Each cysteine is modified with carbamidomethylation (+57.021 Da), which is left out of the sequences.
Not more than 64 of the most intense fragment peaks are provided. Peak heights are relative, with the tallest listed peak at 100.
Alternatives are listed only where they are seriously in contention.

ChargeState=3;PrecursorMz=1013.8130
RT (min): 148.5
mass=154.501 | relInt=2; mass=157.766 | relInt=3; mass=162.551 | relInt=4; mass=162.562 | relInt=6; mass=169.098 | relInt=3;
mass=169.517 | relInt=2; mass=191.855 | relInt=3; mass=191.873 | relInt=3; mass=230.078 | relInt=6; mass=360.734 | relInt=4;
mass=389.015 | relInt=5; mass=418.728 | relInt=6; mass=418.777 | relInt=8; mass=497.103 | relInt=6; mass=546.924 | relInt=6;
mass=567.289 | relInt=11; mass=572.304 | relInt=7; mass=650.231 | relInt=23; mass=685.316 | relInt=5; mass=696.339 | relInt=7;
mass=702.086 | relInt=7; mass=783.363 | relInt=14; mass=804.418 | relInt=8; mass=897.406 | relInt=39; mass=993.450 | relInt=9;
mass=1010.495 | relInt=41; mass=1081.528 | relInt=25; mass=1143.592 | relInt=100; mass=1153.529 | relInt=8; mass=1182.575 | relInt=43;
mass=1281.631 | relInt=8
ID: DNFPTNLHPMSQFSAAVTALNSESSFAR
ID confidence: 90%
Modifications: none
Precursor neutral mass: 3038.417 Da
Peptide ends: one end was not made by the enzyme
Residues the ladder does not order: D1-N2, F3-V17, S22-E23, S24-R28
Ion assignments:
| m/z | ion |
|---|---|
| 230.078 | b2 |
| 567.289 | y5 |
| 783.363 | y7 |
| 897.406 | y8 |
| 1010.495 | y9 |
| 1081.528 | y10 |
| 1182.575 | y11 |

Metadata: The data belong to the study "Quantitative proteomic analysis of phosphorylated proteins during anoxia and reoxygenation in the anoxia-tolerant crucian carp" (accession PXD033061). Taxonomy: Carassius carassius. Conditions of this sample: material: brain; extract: phosphopeptides (TiO2 enrichment). The sample was digested using trypsin. MS used: Q Exactive.